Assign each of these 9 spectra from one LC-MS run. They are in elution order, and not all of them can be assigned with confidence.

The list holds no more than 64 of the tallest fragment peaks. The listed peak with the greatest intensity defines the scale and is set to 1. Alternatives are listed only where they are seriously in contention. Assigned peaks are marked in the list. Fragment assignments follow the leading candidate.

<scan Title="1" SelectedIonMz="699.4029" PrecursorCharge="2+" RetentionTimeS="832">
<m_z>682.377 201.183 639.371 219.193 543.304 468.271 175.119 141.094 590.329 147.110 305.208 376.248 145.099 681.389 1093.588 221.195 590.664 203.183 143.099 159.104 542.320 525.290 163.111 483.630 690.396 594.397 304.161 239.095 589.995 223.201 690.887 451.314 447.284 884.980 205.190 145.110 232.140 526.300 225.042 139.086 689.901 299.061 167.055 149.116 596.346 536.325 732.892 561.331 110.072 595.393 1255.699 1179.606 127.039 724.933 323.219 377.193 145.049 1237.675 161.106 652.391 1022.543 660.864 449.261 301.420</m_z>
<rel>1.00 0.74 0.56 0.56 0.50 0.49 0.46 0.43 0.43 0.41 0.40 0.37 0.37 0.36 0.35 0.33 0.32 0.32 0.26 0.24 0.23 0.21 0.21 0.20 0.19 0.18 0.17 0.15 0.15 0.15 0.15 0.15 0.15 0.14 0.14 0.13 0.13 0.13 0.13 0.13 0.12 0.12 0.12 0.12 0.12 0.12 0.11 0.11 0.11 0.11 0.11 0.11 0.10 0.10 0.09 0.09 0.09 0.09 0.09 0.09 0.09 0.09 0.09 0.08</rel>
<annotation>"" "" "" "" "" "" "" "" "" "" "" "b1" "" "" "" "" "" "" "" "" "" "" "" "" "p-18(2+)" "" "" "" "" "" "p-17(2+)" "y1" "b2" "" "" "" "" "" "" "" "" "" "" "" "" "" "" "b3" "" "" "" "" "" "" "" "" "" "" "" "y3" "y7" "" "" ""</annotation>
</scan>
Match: [+304.2054]-AANANSNK[+304.2054]
Conf.: uncertain, 50%

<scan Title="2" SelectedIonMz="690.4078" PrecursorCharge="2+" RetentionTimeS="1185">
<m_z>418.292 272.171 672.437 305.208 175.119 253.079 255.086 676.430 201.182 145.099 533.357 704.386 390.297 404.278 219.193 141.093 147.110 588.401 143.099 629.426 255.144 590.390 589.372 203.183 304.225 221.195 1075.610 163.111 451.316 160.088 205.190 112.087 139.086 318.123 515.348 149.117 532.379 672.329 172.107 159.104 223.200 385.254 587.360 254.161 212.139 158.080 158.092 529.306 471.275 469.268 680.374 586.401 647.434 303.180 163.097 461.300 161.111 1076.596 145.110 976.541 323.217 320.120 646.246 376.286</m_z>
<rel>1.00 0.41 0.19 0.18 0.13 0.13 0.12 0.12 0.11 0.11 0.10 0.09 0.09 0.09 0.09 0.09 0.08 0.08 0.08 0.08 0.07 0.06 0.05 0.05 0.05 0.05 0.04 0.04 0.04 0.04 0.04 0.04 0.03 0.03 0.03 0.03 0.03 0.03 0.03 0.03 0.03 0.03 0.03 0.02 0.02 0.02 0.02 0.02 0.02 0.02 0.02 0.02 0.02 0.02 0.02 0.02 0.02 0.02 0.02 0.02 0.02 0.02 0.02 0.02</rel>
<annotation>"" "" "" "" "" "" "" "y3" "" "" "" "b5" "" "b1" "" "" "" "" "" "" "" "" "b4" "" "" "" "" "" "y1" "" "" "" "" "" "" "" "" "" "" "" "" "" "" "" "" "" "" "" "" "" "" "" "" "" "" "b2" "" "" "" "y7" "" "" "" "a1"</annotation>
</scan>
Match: [+304.2054]-VGGADPQK[+304.2054]
Conf.: outside chance, 25%

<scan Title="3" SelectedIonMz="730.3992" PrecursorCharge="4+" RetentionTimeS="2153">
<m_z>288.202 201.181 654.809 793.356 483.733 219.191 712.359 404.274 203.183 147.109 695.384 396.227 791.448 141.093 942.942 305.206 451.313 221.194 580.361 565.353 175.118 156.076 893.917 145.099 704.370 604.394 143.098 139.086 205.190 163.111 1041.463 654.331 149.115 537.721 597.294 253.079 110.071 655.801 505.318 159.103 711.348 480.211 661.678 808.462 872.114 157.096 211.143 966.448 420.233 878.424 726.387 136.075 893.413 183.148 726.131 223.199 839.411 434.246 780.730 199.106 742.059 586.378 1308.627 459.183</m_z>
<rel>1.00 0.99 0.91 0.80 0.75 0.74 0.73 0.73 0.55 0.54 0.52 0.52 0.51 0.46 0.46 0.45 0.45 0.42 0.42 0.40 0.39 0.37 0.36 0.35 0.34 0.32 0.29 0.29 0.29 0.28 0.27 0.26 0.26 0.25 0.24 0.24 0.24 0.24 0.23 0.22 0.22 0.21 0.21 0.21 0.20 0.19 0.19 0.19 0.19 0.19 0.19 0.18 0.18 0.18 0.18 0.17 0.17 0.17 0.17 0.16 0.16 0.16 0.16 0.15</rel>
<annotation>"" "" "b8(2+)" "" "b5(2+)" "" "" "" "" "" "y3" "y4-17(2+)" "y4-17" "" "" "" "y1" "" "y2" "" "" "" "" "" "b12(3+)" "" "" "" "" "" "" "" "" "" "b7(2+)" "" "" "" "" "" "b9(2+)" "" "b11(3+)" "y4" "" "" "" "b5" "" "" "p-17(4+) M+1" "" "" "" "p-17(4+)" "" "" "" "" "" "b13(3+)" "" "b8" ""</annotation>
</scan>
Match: [+304.2054]-RC[+57.0215]ETDLNDLK[+304.2054]EQLN[+0.9840]EK[+304.2054]
Conf.: secure, 98%
Intensity explained: 27%; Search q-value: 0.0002; Protein match: Putative myosin heavy chain, non-muscle-like (C7M84_023302, A0A3R7MQU7)

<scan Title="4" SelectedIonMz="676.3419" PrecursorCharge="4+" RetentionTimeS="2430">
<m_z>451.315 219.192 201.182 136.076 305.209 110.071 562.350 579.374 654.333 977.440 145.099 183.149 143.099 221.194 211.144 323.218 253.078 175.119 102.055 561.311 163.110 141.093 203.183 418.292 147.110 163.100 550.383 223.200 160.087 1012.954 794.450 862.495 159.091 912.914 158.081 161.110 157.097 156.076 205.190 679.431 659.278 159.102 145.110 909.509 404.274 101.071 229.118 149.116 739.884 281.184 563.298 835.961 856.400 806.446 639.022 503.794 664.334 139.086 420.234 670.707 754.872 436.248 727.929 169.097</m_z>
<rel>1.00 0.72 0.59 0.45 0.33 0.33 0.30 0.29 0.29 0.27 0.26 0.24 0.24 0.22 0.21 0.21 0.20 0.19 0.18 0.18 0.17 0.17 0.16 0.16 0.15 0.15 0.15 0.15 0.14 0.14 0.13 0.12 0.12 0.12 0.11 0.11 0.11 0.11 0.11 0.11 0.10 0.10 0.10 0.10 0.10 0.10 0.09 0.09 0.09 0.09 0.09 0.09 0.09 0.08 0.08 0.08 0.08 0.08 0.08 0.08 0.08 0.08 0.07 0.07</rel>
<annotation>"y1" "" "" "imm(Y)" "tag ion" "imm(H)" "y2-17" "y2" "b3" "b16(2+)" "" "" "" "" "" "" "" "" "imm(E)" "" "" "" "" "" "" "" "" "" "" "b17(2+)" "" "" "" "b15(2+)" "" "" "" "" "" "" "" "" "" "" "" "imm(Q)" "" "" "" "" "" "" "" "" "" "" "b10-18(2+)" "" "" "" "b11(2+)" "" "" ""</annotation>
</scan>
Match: [+304.2054]-SFDPAADLSHYSDGGEAVQK[+304.2054]
Conf.: probable, 90%
Intensity explained: 34%; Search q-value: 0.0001

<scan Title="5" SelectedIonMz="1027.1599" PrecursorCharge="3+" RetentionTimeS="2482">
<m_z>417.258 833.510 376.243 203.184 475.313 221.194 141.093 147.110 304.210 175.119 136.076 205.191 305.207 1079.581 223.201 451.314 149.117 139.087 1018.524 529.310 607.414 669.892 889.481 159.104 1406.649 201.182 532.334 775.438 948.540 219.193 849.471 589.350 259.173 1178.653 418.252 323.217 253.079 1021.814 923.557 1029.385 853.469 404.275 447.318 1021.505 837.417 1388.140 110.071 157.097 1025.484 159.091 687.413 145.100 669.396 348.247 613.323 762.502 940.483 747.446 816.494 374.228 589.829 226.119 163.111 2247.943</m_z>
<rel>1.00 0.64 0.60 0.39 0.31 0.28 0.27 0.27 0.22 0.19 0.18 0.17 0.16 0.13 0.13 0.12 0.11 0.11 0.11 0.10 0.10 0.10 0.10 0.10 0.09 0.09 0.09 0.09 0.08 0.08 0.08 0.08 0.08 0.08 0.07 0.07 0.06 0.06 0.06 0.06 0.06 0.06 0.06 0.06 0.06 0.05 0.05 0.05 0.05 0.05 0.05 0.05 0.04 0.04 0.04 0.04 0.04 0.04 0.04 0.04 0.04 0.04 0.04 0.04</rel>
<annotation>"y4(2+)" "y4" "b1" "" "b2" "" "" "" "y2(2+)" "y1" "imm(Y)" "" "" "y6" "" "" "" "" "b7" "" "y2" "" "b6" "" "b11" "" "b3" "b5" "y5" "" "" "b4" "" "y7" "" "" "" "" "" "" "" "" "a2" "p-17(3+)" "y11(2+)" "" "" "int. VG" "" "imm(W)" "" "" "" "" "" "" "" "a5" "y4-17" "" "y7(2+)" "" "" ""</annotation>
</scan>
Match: [+304.2054]-AVGGWNEGSEDYSNMVMDPEK[+304.2054]R
Conf.: secure, 99%
Intensity explained: 54%; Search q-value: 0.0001; Protein match: Chitinase 4 (C7M84_014264, A0A3R7Q3K5)

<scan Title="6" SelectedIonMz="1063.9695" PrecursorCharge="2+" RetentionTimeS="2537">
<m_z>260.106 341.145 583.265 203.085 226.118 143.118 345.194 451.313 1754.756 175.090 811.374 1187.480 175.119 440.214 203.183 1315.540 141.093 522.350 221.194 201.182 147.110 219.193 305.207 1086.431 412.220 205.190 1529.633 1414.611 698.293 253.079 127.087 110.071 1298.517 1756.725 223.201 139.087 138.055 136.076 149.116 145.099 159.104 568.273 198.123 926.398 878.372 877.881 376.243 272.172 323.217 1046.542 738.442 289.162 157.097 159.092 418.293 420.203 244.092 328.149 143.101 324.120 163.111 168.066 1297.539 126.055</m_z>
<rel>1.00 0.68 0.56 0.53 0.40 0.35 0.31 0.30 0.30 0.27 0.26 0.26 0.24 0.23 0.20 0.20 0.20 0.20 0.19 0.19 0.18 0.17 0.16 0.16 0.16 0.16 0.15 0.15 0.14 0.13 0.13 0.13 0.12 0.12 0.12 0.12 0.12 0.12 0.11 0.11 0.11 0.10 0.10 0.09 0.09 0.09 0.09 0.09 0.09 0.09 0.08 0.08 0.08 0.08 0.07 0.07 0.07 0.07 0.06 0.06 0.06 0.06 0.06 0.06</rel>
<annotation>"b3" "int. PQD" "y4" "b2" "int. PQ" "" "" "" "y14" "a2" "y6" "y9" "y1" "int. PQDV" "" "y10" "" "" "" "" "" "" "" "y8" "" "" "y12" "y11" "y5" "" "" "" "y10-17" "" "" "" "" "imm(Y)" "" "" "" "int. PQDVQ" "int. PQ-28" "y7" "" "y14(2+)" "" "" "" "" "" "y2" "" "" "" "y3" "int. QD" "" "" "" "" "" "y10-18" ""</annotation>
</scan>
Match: AMGIPQDVQTC[+57.0215]DIDYMNR
Conf.: secure, 99%
Intensity explained: 56%; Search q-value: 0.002; Protein match: Alpha glucosidase (C7M84_014136, A0A423SUA5)

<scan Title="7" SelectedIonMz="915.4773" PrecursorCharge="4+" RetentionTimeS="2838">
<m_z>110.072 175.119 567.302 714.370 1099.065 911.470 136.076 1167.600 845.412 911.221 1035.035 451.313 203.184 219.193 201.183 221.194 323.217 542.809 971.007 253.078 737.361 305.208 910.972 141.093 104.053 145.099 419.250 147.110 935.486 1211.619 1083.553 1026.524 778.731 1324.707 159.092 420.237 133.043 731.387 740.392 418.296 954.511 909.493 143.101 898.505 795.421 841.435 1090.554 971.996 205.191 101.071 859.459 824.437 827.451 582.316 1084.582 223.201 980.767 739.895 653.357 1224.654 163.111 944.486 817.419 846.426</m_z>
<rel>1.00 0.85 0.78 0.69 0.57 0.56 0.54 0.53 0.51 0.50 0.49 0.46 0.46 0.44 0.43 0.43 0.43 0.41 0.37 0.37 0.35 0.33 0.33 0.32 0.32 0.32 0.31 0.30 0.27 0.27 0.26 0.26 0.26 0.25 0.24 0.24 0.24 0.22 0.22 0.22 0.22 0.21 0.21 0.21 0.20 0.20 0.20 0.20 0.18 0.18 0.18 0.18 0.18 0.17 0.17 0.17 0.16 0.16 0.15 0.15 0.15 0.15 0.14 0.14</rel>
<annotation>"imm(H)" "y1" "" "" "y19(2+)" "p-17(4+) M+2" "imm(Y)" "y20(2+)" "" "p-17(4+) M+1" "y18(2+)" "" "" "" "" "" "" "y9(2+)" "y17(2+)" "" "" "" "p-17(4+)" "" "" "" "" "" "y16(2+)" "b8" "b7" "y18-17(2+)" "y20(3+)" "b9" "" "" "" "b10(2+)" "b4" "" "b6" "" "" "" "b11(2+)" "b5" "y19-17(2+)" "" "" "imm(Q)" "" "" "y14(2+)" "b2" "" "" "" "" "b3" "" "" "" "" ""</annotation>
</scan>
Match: [+304.2054]-NYASTIEQLHQQASELNQVDRESPVVIER isolated at M+1
Conf.: secure, 99%
Intensity explained: 47%; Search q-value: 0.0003; Protein match: Spectrin beta chain (C7M84_024728, A0A423U089)

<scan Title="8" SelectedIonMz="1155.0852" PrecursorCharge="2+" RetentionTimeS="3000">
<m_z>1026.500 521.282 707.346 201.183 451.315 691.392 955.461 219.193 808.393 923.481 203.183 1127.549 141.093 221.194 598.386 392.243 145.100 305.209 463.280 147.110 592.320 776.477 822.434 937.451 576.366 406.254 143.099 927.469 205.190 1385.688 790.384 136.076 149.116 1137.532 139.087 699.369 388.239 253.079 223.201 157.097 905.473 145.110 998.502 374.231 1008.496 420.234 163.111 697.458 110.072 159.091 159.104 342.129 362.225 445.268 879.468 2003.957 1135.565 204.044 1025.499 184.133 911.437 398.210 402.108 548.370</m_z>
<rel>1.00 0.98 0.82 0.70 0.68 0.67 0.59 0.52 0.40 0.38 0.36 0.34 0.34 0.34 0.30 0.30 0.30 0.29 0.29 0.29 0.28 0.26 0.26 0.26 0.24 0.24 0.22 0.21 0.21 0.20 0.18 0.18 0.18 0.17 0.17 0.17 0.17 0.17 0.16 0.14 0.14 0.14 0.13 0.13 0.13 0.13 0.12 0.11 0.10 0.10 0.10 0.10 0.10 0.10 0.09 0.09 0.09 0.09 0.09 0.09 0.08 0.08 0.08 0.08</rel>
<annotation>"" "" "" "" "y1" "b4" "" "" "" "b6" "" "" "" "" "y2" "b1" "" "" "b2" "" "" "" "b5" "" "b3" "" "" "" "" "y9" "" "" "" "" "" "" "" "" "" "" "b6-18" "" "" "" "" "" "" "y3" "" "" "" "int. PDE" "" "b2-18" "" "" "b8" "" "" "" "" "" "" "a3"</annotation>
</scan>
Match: [+304.2054]-SALDMTPDEMSEVFK[+304.2054] isolated at M+1
Conf.: secure, 99%
Intensity explained: 24%; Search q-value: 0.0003; Protein match: 6-phosphogluconate dehydrogenase, decarboxylating (C7M84_002841, A0A423TPQ2)

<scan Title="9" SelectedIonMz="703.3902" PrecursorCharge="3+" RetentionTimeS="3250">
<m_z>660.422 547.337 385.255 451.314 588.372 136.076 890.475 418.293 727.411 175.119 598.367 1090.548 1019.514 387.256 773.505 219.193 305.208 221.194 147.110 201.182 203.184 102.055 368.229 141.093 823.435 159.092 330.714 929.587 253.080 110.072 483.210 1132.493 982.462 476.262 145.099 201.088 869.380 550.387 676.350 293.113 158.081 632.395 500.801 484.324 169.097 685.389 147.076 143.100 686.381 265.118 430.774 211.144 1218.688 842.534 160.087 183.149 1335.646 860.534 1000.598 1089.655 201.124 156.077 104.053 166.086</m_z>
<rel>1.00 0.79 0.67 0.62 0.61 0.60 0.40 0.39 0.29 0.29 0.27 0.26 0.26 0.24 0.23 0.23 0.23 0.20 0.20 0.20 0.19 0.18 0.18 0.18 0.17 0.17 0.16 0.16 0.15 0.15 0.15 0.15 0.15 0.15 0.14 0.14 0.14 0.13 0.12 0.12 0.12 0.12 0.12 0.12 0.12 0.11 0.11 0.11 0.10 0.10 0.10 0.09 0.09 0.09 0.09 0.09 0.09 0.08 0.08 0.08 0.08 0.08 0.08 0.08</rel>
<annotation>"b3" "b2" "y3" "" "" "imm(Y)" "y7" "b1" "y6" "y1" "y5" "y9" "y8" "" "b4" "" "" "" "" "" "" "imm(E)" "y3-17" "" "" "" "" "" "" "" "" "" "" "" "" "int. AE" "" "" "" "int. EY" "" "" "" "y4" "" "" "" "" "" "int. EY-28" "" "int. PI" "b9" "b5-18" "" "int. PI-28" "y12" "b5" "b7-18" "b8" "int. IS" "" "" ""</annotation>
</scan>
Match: [+304.2054]-LEIISSAAEYENVPIR
Conf.: secure, 99%
Intensity explained: 53%; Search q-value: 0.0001; Protein match: Uncharacterized protein (C7M84_004151, A0A423TL94)

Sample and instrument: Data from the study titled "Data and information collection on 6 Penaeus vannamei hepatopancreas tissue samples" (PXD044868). Taxonomy: Penaeus vannamei. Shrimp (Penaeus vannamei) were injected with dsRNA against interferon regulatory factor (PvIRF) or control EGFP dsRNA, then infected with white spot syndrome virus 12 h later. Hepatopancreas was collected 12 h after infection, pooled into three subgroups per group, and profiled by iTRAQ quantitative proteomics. Experimental condition: material: hepatopancreas; treatment: white spot syndrome virus infection; time: 12 h post infection. The enzyme used for digestion was trypsin. Instrument used: Q Exactive HF.